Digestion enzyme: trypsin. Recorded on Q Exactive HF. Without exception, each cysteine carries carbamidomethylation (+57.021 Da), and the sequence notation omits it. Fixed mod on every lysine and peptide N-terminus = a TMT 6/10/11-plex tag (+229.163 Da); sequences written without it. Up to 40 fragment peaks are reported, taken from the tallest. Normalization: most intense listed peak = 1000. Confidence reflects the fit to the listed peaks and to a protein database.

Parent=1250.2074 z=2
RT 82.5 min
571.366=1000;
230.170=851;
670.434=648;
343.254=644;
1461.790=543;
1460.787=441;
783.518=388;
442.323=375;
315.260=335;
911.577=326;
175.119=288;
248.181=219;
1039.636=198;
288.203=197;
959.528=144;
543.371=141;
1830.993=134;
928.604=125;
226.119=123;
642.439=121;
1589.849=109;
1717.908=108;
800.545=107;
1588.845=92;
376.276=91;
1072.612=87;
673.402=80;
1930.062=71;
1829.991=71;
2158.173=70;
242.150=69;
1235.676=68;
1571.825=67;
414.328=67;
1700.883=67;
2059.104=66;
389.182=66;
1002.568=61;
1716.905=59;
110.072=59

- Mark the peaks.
  - 175.119: y(1)
- 673.402: y(6)
- 959.528: y(10)
- 1072.612: y(11)
- 1235.676: y(12)
- 1460.787: y(14)
- 1588.845: y(15)
- 1716.905: y(16)
- 1829.991: y(17)
- 343.254: b(1)
- 442.323: b(2)
- 571.366: b(3)
- 670.434: b(4)
- 783.518: b(5)
- 911.577: b(6)
- 1039.636: b(7)
- 1571.825: y(15)-NH3
- 315.260: a(1)
- 414.328: a(2)
- 543.371: a(3)
- 642.439: a(4)
- 226.119: internal QP
- 242.150: internal LQ
- 389.182: internal PQY
- 230.170: whole tag
- 1461.790: y(14) 13C
- 1589.849: y(15) 13C
- 1717.908: y(16) 13C
- 1830.993: y(17) 13C

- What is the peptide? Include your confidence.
  IVEVLQQPQYLGSAAGTVLQR [0.98]

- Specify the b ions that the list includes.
  b1, b2, b3, b4, b5, b6 and b7.

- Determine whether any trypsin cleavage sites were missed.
  It has none.

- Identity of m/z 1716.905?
  That's y(16) at m/z 1716.905, in other words the last 16 residues (QQPQYLGSAAGTVLQR), charge 1+.

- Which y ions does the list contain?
  y1, y6, y10, y11, y12, y14, y15, y16 and y17.